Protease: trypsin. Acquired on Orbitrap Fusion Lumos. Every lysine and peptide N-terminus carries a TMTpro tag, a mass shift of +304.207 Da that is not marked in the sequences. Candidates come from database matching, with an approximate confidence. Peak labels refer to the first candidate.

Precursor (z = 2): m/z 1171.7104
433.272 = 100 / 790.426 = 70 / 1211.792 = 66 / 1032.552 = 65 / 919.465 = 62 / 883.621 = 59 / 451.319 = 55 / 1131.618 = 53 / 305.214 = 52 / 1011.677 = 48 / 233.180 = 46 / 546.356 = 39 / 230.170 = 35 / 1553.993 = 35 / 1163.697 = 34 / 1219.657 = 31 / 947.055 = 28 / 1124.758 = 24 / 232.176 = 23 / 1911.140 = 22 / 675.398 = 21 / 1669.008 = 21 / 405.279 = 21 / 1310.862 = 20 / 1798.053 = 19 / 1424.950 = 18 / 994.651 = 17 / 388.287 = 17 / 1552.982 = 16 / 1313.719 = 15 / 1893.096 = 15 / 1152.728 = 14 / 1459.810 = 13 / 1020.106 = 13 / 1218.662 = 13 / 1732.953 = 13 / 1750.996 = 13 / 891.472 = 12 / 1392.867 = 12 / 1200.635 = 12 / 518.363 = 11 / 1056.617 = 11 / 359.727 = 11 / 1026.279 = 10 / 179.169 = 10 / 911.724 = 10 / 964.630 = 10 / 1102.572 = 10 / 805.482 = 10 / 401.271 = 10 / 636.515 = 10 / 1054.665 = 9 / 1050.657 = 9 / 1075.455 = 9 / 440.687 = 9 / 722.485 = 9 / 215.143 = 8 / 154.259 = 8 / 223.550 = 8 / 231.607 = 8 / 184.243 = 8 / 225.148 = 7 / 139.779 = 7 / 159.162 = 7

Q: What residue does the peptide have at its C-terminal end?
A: Lysine, K.

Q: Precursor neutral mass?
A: 2341.406 Da, which is the difference m/z − 1.00728 multiplied by 2.

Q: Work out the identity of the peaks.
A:
433.272  b1
790.426  b4
1211.792  y5
1032.552  b6
919.465  b5
883.621  y2
451.319  y1
1131.618  b7
305.214  whole tag
1011.677  y3
546.356  b2
947.055  y11-NH3++
1124.758  y4
675.398  b3
405.279  a1
1310.862  y6
994.651  y3-NH3
1552.982  y8
1313.719  b9-H2O
1218.662  b8
891.472  a5
1200.635  b8-H2O
518.363  a2

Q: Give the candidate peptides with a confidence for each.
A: QLEDELVSLQKK (confidence 0.99)

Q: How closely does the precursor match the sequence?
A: The error is +1.0 ppm, given a calculated m/z of 1171.7092.